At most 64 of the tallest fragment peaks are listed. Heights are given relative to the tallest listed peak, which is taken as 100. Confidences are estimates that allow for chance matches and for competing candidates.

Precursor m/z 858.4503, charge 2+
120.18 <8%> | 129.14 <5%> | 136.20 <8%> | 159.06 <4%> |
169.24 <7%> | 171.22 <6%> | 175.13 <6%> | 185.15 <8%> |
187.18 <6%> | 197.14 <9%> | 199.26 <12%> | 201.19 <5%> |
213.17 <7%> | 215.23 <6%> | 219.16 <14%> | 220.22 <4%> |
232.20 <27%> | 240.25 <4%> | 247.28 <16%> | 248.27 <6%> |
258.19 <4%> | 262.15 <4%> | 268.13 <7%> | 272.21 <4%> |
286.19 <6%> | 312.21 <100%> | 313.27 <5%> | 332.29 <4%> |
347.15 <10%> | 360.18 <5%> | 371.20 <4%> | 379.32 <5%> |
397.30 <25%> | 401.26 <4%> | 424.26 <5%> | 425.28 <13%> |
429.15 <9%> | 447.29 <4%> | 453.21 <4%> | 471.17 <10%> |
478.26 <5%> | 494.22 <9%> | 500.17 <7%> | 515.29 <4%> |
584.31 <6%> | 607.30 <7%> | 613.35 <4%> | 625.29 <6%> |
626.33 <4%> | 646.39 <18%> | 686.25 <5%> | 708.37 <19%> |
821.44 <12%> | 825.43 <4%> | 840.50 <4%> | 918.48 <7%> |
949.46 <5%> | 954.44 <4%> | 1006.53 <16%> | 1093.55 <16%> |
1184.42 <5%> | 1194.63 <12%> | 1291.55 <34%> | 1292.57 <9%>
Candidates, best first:
#1 [Delta:H(2)C(2)]-LGDLPTSGQITLFDGR | 0.85
Modified residues: an acetaldehyde adduct on the N-terminus; Theoretical neutral mass: 1714.8890 Da; Precursor mass error: -1.7 ppm; Bond coverage: 14 of 15; Residues whose order the peaks leave open: L1-G2
Peak annotations: b3+ at 312.21, y12+ at 1291.55, y2+ at 232.20, a4+ at 397.30, y6+ at 708.37, y12++ at 646.39, y10+ at 1093.55, y9+ at 1006.53, b4+ at 425.28, y11+ at 1194.63, y7+ at 821.44, y3+ at 347.15, y4+ at 494.22, b2+ at 197.14, y12+ isotope at 1292.57, immonium F at 120.18, a2+ at 169.24, y5+ at 607.30, y1+ at 175.13, y8+ at 949.46

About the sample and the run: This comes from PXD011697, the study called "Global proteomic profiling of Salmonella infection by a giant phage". The sample: organism: Salmonella enterica serovar Typhimurium; material: cells; medium: M9CA medium with glucose. The peptides come from proteins digested with trypsin. The mass spectrometer used for acquisition was Orbitrap Fusion Lumos. Expect fragment mass errors of up to 0.5 m/z.